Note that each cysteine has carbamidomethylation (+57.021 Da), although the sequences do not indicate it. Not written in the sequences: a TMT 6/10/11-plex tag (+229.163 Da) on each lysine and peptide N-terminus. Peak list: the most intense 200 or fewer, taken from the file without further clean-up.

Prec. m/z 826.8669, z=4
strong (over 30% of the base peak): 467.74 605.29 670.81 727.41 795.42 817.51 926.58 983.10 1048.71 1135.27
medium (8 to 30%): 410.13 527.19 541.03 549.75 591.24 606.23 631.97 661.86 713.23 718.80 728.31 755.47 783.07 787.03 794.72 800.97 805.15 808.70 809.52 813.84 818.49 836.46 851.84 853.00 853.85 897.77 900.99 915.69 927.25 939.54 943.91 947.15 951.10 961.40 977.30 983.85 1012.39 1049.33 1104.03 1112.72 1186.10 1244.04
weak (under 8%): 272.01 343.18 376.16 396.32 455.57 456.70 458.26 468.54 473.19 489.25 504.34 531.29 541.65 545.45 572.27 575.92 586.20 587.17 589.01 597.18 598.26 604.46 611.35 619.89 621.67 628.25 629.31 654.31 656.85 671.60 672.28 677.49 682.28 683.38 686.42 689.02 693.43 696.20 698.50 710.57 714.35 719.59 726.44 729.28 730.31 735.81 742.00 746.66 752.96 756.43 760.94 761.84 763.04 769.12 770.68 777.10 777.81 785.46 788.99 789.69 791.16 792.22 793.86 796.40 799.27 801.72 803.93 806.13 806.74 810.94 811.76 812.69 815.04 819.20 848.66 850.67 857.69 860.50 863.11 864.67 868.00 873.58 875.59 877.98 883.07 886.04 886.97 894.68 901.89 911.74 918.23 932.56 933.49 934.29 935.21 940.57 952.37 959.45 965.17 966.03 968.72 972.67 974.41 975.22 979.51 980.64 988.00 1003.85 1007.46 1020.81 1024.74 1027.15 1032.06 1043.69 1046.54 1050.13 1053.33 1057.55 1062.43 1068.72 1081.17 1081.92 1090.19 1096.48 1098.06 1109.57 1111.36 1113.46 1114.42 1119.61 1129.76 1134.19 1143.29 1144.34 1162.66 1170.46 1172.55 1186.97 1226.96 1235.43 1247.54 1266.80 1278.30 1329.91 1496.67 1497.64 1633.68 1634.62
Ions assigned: 458.26 (y4+), 605.29 (y5+ +F), 1633.68 (y13+), 817.51 (y13++), 853.00 (y14++ +A), 926.58 (y15++ +F), 983.10 (y16++ +L), 1048.71 (y17++ +M), 1112.72 (y18++ +Q), 1186.10 (y19++ +F), 1244.04 (y20++ +D), 682.28 (b3+ +YCE), 410.13 (b4++ +H), 934.29 (b5+ +D), 467.74 (b5++), 670.81 (b8++ +FQM), 727.41 (b9++ +L), 800.97 (b10++ +F), 836.46 (b11++ +A), 900.99 (b19+++), 606.23 (y5+ isotope), 935.21 (b5+ isotope), 1634.62 (y13+ isotope)
Peptide candidates:
1. YCEHDFQMLFAPCCHQCGEFIIGR	near certain, 99%
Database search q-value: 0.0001

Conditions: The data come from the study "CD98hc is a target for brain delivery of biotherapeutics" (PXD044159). The material is from Homo sapiens. Proteins were proteolysed with trypsin. For these measurements the instrument was Orbitrap Fusion and fragmentation was done by CID. Fragment tolerance: 0.5 m/z.